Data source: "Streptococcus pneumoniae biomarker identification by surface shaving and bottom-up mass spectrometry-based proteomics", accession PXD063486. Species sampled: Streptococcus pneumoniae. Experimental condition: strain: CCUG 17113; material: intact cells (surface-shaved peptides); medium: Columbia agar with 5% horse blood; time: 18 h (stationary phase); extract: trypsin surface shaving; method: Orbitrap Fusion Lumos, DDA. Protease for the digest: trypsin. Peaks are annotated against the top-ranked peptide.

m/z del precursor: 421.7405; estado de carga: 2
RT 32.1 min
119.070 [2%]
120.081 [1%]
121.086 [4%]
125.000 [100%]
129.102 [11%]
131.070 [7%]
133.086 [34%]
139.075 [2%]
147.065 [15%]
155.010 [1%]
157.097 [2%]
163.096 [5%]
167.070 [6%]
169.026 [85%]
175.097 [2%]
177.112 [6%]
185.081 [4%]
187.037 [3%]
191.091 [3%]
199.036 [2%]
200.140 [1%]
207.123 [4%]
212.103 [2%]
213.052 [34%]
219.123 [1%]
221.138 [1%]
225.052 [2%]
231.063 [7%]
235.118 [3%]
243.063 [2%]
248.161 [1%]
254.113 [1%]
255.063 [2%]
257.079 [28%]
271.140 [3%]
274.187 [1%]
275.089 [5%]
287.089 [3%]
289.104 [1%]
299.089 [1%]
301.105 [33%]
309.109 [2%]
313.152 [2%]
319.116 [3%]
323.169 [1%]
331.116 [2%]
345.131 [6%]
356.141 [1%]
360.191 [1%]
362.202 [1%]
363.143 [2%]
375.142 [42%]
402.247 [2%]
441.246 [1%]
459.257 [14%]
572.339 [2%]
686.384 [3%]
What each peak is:
248.161	y2
362.202	y3
459.257	y4
572.339	y5
686.384	y6
157.097	b2
271.140	b3
441.246	y4-H2O
254.113	b3-NH3
129.102	a2
Assignment: GVNIPNTK (0.90)
Modified residues: none; Calculated monoisotopic mass: 841.4658 Da; Error: +0.8 ppm; Explained intensity: 8%; Cleavages seen: 5 of 7; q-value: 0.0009; Order taken from the database: G1-V2, T7-K8